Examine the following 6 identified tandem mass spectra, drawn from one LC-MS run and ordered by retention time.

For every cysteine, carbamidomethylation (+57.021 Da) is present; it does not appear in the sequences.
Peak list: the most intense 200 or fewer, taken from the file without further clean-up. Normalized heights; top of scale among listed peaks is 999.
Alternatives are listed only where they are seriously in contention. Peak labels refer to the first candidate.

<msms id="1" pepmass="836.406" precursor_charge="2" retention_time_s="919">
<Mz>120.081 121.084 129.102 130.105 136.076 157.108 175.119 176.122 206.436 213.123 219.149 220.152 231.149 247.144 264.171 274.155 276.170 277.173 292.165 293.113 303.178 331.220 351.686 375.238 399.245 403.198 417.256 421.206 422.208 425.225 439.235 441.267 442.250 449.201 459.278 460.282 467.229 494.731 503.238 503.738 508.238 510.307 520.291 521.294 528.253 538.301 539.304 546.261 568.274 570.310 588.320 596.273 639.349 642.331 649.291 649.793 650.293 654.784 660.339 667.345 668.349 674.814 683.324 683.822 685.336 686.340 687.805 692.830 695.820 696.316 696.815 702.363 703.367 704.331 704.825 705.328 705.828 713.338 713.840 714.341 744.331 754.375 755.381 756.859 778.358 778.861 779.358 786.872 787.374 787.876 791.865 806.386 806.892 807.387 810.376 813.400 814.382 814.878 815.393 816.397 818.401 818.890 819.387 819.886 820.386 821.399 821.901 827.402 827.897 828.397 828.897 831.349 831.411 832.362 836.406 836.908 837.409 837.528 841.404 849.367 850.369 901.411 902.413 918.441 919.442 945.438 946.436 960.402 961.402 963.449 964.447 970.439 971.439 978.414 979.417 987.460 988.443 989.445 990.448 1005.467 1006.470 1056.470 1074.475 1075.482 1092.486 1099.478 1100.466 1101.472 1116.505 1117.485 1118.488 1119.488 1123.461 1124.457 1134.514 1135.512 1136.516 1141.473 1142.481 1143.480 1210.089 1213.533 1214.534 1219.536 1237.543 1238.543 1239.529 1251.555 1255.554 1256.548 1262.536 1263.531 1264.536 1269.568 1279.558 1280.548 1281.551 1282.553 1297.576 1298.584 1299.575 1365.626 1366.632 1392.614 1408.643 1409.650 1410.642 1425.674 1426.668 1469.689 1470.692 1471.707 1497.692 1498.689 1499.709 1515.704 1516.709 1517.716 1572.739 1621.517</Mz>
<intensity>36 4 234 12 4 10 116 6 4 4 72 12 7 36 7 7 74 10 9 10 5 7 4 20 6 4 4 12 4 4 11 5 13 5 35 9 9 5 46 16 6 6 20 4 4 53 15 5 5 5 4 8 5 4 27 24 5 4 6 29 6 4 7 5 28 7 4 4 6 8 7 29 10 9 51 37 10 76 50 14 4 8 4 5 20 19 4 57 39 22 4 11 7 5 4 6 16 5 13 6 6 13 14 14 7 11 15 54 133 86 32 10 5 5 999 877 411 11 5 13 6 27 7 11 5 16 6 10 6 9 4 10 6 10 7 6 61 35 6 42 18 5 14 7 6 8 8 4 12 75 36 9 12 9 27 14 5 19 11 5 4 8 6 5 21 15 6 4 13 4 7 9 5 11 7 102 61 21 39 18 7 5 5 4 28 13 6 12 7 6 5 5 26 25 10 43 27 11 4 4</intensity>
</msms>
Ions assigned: y1 +R (175.119), y2 +R (331.220), y3 +Q (459.278), y4 +E (588.320), y5 +N (702.363), y6 +E (831.411), y7 +S (918.441), y8 +S (1005.467), y8^2 (503.238), y9 +E (1134.514), y10 +Y (1297.576), y10^2 (649.291), y11 +K (1425.674), y11^2 (713.338), y12 +F (1572.739), y12^2 (786.872), b2 +VF (247.144), b3 +K (375.238), b4 +Y (538.301), b5 +E (667.345), b6 +S (754.375), b7 +S (841.404), b7^2 (421.206), b10 +ENE (1213.533), b12 +QR (1497.692), y1-18 (157.108), y3-18 (441.267), y3-17 (442.250), y4-18 (570.310), y5-17 (685.336), y6-18 (813.400), y6-17 (814.382), y7-17 (901.411), y8-18 (987.460), y8-17 (988.443), y9-18 (1116.505), y9-17 (1117.485), y10-18 (1279.558), y10-17 (1280.548), y11-17 (1408.643), y11-18^2 (704.331), y11-17^2 (704.825), y12-17^2 (778.358), b4-18 (520.291), a2 (219.149), a4 (510.307), a5 (639.349), parent-18^2 (827.402), parent-17^2 (827.897), parent^2 (836.406), internal KY-28 (264.171), internal FK (276.170), internal KY (292.165), internal YE (293.113), internal FKY (439.235), internal KYES (508.238), internal NEQR (528.253), internal FKYE (568.274), F immonium (120.081), Y immonium (136.076), F immonium M+1 (121.084), y1 M+1 (176.122), a2 M+1 (220.152), internal FK M+1 (277.173), y3 M+1 (460.282), y8^2 M+1 (503.738), b4-18 M+1 (521.294), b4 M+1 (539.304), y10^2 M+1 (649.793), y10^2 M+2 (650.293), b5 M+1 (668.349), y5-17 M+1 (686.340), y5 M+1 (703.367), y11-17^2 M+1 (705.328), y11-17^2 M+2 (705.828), y11^2 M+1 (713.840), y11^2 M+2 (714.341), b6 M+1 (755.381), y12-17^2 M+1 (778.861), y12-17^2 M+2 (779.358), y12^2 M+1 (787.374), y12^2 M+2 (787.876), parent-17^2 M+1 (828.397), parent-17^2 M+2 (828.897), parent^2 M+1 (836.908), parent^2 M+2 (837.409), y7-17 M+1 (902.413), y7 M+1 (919.442), y8-17 M+1 (989.445), y8-17 M+2 (990.448), y8 M+1 (1006.470), y9-17 M+1 (1118.488), y9-17 M+2 (1119.488), y9 M+1 (1135.512), y9 M+2 (1136.516), b10 M+1 (1214.534), y10-17 M+1 (1281.551), y10-17 M+2 (1282.553), y10 M+1 (1298.584), y11-17 M+1 (1409.650), y11-17 M+2 (1410.642), y11 M+1 (1426.668), b12 M+1 (1498.689)
Putative IDs:
  VFKYESSENEQRR: confident
Mods: none

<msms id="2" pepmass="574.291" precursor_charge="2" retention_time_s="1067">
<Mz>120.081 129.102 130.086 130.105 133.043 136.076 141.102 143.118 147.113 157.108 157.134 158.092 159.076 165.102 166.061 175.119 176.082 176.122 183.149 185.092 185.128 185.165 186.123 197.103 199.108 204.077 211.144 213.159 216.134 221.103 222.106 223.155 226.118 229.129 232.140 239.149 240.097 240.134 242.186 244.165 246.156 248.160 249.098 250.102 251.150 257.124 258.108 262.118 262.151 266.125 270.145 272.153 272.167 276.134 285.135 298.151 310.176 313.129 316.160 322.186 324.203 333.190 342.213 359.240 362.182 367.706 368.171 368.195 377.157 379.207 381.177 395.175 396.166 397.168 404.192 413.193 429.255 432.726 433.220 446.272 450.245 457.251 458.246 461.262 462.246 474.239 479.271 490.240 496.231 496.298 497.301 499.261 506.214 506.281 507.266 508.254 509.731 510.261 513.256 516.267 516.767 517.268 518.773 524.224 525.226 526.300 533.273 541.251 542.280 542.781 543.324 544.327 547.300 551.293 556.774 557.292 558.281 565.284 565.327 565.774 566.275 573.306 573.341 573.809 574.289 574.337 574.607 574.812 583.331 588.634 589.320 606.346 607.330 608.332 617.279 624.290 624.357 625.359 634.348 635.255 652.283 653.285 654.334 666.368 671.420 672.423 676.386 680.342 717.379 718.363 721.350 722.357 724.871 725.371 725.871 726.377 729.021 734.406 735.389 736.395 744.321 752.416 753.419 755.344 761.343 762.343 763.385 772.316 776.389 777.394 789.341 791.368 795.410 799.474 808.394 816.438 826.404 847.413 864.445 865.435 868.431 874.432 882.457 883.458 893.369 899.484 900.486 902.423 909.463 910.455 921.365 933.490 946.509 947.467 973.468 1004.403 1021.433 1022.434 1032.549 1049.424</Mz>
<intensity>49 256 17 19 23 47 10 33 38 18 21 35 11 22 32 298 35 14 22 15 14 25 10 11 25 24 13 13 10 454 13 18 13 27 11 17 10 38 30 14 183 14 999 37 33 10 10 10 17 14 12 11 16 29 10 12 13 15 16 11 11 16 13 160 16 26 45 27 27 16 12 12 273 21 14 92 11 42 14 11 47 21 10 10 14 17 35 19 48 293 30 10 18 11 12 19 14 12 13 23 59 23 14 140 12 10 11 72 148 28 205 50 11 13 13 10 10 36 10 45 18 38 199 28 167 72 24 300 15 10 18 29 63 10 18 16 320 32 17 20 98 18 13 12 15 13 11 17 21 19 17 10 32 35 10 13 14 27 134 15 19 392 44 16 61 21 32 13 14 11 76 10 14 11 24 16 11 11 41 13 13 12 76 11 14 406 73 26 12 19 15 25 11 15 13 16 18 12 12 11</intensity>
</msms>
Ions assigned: y1 +R (175.119), y2 +A (246.156), y3 +L (359.240), y4 +H (496.298), y5 +Q (624.357), y6 +Q (752.416), y7 +F (899.484), y7^2 (450.245), y8^2 +H (518.773), b2 +[Gln->pyro-Glu]-QH (249.098), b3 +F (396.166), b4 +Q (524.224), b5 +Q (652.283), b6 +H (789.341), b6^2 (395.175), b7 +L (902.423), b8 +A (973.468), y1-18 (157.108), y1-17 (158.092), y2-17 (229.129), y3-17 (342.213), y4-17 (479.271), y5-17 (607.330), y6-17 (735.389), y6-17^2 (368.195), y7-17 (882.457), y8-17^2 (510.261), b4-18 (506.214), b5-17 (635.255), b6-17 (772.316), a2 (221.103), a3 (368.171), a4 (496.231), a5 (624.290), a6 (761.343), a7 (874.432), parent-18^2 (565.284), parent-17^2 (565.774), parent^2 (574.289), internal LA-28 (157.134), internal LA (185.128), internal HL-28 (223.155), internal HL (251.150), internal QQ (257.124), internal QH (266.125), internal FQ (276.134), internal HF (285.135), internal HLA (322.186), internal QHL (379.207), internal FQQ (404.192), internal HFQ (413.193), internal QQHL (507.266), internal HFQQ (541.251), F immonium (120.081), y1 M+1 (176.122), a2 M+1 (222.106), b2 M+1 (250.102), b3 M+1 (397.168), y4 M+1 (497.301), b4 M+1 (525.226), parent-17^2 M+1 (566.275), y5-17 M+1 (608.332), y5 M+1 (625.359), b5 M+1 (653.285), y6-17 M+1 (736.395), y6 M+1 (753.419), a6 M+1 (762.343), y7-17 M+1 (883.458), y7 M+1 (900.486)
Putative IDs:
  [Gln->pyro-Glu]-QHFQQHLAR: confident
Mods: cyclisation to pyroglutamate on the N-terminus

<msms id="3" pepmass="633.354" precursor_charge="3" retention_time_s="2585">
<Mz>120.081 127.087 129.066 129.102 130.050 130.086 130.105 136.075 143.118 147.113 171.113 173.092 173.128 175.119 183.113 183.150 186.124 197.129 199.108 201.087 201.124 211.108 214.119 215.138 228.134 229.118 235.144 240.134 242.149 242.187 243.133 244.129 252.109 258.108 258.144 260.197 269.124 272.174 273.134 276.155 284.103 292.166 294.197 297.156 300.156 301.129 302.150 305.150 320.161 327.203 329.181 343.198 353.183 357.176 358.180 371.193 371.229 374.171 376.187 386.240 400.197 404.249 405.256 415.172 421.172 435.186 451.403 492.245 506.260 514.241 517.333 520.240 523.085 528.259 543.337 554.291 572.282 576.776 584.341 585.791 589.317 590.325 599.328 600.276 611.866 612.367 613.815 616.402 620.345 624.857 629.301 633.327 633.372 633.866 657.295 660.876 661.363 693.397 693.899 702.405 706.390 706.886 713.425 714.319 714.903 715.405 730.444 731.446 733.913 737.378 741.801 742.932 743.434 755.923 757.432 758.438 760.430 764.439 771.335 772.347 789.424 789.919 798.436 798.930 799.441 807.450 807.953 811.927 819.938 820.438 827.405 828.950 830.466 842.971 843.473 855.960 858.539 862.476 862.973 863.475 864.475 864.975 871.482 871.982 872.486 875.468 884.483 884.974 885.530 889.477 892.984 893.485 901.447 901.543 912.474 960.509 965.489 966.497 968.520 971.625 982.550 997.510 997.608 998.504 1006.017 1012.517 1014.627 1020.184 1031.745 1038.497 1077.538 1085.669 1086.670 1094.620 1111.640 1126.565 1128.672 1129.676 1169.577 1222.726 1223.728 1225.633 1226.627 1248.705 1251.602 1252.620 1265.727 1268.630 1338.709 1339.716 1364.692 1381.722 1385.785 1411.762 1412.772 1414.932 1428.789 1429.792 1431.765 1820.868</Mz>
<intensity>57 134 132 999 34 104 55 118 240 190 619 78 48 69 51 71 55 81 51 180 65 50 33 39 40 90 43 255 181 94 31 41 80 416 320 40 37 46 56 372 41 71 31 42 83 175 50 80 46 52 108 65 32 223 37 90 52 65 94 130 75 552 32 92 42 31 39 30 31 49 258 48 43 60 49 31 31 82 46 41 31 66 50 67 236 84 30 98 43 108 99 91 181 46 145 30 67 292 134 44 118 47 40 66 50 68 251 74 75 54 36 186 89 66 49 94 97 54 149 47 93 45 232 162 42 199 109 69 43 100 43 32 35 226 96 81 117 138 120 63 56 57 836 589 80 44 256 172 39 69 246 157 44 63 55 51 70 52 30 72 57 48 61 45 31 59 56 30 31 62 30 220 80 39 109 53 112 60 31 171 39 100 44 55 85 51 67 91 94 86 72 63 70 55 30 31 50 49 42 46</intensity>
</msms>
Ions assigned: y1 +K (147.113), y2 +E (276.155), y3 +K (404.249), y4 +I (517.333), y5 +V (616.402), y6 +N (730.444), y7 +K (858.539), y8 +L (971.625), y9 +N (1085.669), y9^2 (543.337), y10 +H (1222.726), y10^2 (611.866), y11 +Y (1385.785), y11^2 (693.397), y12^2 +V (742.932), y13^2 +E (807.450), y14^2 +A (842.971), y15^2 +G (871.482), b2 +[Carbamyl]-IG (214.119), b12 (1381.722), y1-17 (130.086), y2-18 (258.144), y3-18 (386.240), y6-17 (713.425), y15-18^2 (862.476), b12-17 (1364.692), a1 (129.102), a2 (186.124), internal GA (129.066), internal AE-28 (173.092), internal AE (201.087), internal EV-28 (201.124), internal EV-18 (211.108), internal NL (228.134), internal EV (229.118), internal LK (242.187), internal HN (252.109), internal GAE (258.108), internal YH-28 (273.134), internal AEV (300.156), internal YH (301.129), internal NVI (327.203), internal GAEV (357.176), internal IKE (371.229), internal VYH (400.197), internal YHN (415.172), internal VYHN (514.241), internal YHNL (528.259), Y immonium (136.075), a1 M+1 (130.105), internal GAEV M+1 (358.180), y3 M+1 (405.256), y10^2 M+1 (612.367), y11^2 M+1 (693.899), y6 M+1 (731.446), y12^2 M+1 (743.434), y13^2 M+1 (807.953), y14^2 M+1 (843.473), y15-18^2 M+1 (862.973), y15-18^2 M+2 (863.475), y15^2 M+1 (871.982), y15^2 M+2 (872.486), y9 M+1 (1086.670), y10 M+1 (1223.728)
Putative IDs:
  [Carbamyl]-IGAEVYHNLKNVIKEK: confident
Mods: carbamylation on the N-terminus

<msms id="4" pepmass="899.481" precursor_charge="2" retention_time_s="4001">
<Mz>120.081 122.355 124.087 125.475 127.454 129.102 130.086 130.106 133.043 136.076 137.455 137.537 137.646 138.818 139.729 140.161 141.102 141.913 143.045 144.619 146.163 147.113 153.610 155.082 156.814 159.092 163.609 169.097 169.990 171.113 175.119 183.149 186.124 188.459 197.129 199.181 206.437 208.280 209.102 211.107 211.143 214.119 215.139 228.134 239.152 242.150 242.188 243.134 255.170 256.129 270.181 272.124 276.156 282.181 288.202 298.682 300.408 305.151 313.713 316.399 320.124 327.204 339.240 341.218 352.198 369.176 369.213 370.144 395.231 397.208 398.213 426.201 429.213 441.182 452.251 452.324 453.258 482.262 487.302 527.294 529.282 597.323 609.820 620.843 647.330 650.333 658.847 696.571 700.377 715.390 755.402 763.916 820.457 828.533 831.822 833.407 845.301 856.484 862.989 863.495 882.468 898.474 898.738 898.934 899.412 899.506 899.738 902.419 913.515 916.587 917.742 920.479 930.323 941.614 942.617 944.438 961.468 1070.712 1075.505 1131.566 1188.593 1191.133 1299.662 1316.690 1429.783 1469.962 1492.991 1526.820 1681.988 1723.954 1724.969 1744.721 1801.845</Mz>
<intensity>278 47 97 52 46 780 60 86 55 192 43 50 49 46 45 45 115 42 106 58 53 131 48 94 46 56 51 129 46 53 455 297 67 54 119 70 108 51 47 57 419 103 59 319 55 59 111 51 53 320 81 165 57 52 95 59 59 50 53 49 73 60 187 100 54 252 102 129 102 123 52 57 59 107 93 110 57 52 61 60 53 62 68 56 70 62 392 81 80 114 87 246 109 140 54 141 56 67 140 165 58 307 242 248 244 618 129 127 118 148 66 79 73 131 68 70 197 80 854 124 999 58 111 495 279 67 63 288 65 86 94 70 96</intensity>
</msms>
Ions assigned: y1 +R (175.119), y4 +NVV (487.302), y5 +C (647.330), y6 +W (833.407), y7 +Q (961.468), y8 +N (1075.505), y9 +L (1188.593), y10 +K (1316.690), y10^2 (658.847), y11 +I (1429.783), y11^2 (715.390), y12 +P (1526.820), y12^2 (763.916), y13^2 +L (820.457), b2 +[Carbamyl]-DL (272.124), b3 +P (369.176), b4 +I (482.262), y7-17 (944.438), y10-17 (1299.662), y10-17^2 (650.333), y12-17^2 (755.402), internal PIK (339.240), internal LPIK (452.324), C(cam) immonium (133.043), W immonium (159.092)
Putative IDs:
  [Carbamyl]-DLPIKLNQWCNVVR: confident
Mods: carbamylation on the N-terminus

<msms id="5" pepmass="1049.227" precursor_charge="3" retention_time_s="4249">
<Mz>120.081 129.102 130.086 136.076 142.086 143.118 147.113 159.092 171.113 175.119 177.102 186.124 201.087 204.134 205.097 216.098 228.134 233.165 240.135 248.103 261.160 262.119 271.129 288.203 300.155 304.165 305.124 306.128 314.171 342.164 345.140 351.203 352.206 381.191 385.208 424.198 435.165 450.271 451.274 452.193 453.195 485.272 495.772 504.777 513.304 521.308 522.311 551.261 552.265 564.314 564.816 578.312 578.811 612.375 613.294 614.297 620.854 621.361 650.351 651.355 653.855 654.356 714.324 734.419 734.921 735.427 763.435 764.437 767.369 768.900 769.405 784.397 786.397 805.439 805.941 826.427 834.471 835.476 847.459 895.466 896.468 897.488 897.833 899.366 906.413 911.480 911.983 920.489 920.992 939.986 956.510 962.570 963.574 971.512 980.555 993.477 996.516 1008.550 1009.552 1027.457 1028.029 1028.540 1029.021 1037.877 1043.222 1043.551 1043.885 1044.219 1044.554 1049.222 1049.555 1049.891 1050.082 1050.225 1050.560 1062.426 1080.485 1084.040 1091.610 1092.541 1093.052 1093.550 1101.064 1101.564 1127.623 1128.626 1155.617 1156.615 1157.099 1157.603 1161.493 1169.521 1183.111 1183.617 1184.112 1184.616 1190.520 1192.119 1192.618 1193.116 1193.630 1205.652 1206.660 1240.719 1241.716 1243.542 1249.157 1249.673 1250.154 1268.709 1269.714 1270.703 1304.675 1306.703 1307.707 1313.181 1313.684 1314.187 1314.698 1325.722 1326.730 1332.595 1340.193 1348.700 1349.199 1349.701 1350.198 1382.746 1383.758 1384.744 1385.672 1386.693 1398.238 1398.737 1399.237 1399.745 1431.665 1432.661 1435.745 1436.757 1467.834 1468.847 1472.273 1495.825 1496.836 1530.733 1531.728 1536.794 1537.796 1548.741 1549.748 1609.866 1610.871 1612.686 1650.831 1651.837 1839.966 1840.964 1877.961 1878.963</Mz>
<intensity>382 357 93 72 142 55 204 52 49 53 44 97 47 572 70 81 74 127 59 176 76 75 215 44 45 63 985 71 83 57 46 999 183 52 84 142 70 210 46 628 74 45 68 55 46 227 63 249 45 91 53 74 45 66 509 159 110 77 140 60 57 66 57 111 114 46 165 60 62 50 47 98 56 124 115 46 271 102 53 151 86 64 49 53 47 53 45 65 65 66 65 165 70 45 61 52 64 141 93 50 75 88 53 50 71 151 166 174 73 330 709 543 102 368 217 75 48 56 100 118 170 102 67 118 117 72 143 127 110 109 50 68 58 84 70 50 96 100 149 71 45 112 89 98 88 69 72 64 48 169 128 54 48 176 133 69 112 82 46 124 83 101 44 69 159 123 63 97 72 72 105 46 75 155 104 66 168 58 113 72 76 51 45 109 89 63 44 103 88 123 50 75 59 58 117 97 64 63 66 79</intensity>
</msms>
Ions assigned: y1 +K (147.113), y2 +G (204.134), y3 +F (351.203), y4 +V (450.271), y5 +A (521.308), y5^2 (261.160), y6 +E (650.351), y7 +L (763.435), y8 +A (834.471), y9 +K (962.570), y10 +E (1091.610), y11 +N (1205.652), y12 +T (1306.703), y12^2 (653.855), y13 +E (1435.745), y14 +T (1536.794), y14^2 (768.900), y15 +N (1650.831), y18 +GGL (1877.961), b1 +[Acetyl]-V (142.086), b2 +E (271.129), b3 +A (342.164), b5 +DR (613.294), b7 +PG (767.369), b8 +K (895.466), b9 +L (1008.550), b9^2 (504.777), b10 +F (1155.617), b10^2 (578.312), b11 +I (1268.709), b12 +G (1325.722), b13 +G (1382.746), b14 +L (1495.825), b15 +N (1609.866), b15^2 (805.439), b17 +TE (1839.966), b17^2 (920.489), b19^2 +TN (1028.029), b20^2 +E (1092.541), b22^2 +KA (1192.119), b24^2 +LE (1313.181), b25^2 +A (1348.700), b26^2 +V (1398.238), y1-18 (129.102), y1-17 (130.086), y2-18 (186.124), b9-18^2 (495.772), b12-18^2 (654.356), b17-18^2 (911.480), b20-17^2 (1084.040), b22-18^2 (1183.111), b24-17^2 (1304.675), b25-17^2 (1340.193), a3 (314.171), a9 (980.555), a10 (1127.623), a14 (1467.834), parent-18^3 (1043.222), parent-17^3 (1043.551), parent^3 (1049.222), internal IG-28 (143.118), internal IG (171.113), internal FG-28 (177.102), internal EA (201.087), internal FG (205.097), internal NT (216.098), internal LN (228.134), internal EAV (300.155), internal VFG (304.165), internal NTE (345.140), internal ALEA (385.208), F immonium (120.081), y3 M+1 (352.206), y4 M+1 (451.274), y5 M+1 (522.311), b10^2 M+1 (578.811), b5 M+1 (614.297), y6 M+1 (651.355), y7 M+1 (764.437), y14^2 M+1 (769.405), b15^2 M+1 (805.941), y8 M+1 (835.476), b8 M+1 (896.468), b17-18^2 M+1 (911.983), b17^2 M+1 (920.992), y9 M+1 (963.574), b9 M+1 (1009.552), b19^2 M+1 (1028.540), parent-17^3 M+1 (1043.885), parent-17^3 M+2 (1044.219), parent-17^3 M+3 (1044.554), parent^3 M+1 (1049.555), parent^3 M+2 (1049.891), parent^3 M+3 (1050.225), b20^2 M+1 (1093.052), b20^2 M+2 (1093.550), a10 M+1 (1128.626), b10 M+1 (1156.615), b22-18^2 M+1 (1183.617), b22-18^2 M+2 (1184.112), b22-18^2 M+3 (1184.616), b22^2 M+1 (1192.618), b22^2 M+2 (1193.116), y11 M+1 (1206.660), b11 M+1 (1269.714), y12 M+1 (1307.707), b24^2 M+1 (1313.684), b24^2 M+2 (1314.187), b24^2 M+3 (1314.698), b12 M+1 (1326.730), b25^2 M+1 (1349.199), b25^2 M+2 (1349.701), b25^2 M+3 (1350.198), b13 M+1 (1383.758), b26^2 M+1 (1398.737), b26^2 M+2 (1399.237), b26^2 M+3 (1399.745), y13 M+1 (1436.757), a14 M+1 (1468.847), b14 M+1 (1496.836), y14 M+1 (1537.796), b15 M+1 (1610.871), y15 M+1 (1651.837), b17 M+1 (1840.964), y18 M+1 (1878.963)
Putative IDs:
  [Acetyl]-VEADRPGKLFIGGLNTETNEKALEAVFGK: confident
Mods: acetylation on the N-terminus

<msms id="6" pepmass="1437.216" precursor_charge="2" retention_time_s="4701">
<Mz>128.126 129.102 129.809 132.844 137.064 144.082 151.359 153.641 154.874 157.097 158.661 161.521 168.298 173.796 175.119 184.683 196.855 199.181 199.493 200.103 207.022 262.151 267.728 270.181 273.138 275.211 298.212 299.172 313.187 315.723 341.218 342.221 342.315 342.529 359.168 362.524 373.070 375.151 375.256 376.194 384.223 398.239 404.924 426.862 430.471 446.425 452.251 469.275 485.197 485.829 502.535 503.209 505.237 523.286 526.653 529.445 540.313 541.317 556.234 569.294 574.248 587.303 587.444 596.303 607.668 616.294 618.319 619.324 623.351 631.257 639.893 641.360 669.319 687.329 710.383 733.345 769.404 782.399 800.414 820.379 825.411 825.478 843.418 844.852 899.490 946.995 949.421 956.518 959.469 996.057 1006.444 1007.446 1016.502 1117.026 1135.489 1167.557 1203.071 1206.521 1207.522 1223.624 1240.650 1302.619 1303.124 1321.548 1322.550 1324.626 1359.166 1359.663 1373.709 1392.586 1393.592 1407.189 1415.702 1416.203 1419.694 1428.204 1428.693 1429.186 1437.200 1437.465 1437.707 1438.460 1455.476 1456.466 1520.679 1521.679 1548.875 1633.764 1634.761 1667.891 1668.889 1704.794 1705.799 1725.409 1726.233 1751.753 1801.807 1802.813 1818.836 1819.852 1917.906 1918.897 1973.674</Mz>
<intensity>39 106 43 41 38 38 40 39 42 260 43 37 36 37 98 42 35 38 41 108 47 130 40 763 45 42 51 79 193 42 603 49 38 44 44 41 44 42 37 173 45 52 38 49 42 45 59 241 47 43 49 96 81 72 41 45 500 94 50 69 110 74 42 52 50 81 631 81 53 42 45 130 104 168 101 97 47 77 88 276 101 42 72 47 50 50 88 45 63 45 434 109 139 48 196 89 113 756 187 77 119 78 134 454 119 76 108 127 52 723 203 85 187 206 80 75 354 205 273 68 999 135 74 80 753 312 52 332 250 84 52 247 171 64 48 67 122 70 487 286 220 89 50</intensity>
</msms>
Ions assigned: y1 +R (175.119), y2 +S (262.151), y3 +N (376.194), y4 +E (505.237), y5 +L (618.319), y6 +D (733.345), y7 +S (820.379), y8 +E (949.421), y9 +G (1006.444), y10 +E (1135.489), y11 +A (1206.521), y12 +D (1321.548), y13 +A (1392.586), y14 +K (1520.679), y15 +I (1633.764), y16 +A (1704.794), y17 +N (1818.836), y18 +V (1917.906), y18^2 (959.469), y21^2 +SDL (1117.026), y22^2 +T (1167.557), y23^2 +A (1203.071), y25^2 +AQ (1302.619), y26^2 +L (1359.166), b1 +[Carbamyl]-I (157.097), b2 +L (270.181), b3 +A (341.218), b4 +Q (469.275), b5 +A (540.313), b6 +T (641.360), b8 +SD (843.418), b12 (1240.650), b16 (1667.891), y3-17 (359.168), y17-17 (1801.807), b4-17 (452.251), b5-17 (523.286), b6-18 (623.351), b7-18 (710.383), b8-18 (825.411), b12-17 (1223.624), a1 (129.102), parent-18^2 (1428.204), parent-17^2 (1428.693), parent^2 (1437.200), internal AQ (200.103), internal NAI (299.172), internal LAQ (313.187), internal ATSD (375.151), internal LAQA (384.223), internal LVNA (398.239), b3 M+1 (342.221), b5 M+1 (541.317), y5 M+1 (619.324), y9 M+1 (1007.446), y11 M+1 (1207.522), y25^2 M+1 (1303.124), y12 M+1 (1322.550), y26^2 M+1 (1359.663), y13 M+1 (1393.592), parent-17^2 M+1 (1429.186), y14 M+1 (1521.679), y15 M+1 (1634.761), b16 M+1 (1668.889), y16 M+1 (1705.799), y17-17 M+1 (1802.813), y17 M+1 (1819.852), y18 M+1 (1918.897)
Putative IDs:
  [Carbamyl]-ILAQATSDLVNAIKADAEGESDLENSR: confident
Mods: carbamylation on the N-terminus

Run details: The sample was sourced from Homo sapiens. Sample details: clinical group: histologically normal; time: adult; material: natural killer cells; extract: basic reversed-phase peptide fractionation; method: basic reversed-phase fractionation, LTQ Orbitrap Elite; fraction: 25. Protease: trypsin. Fragmentation = HCD.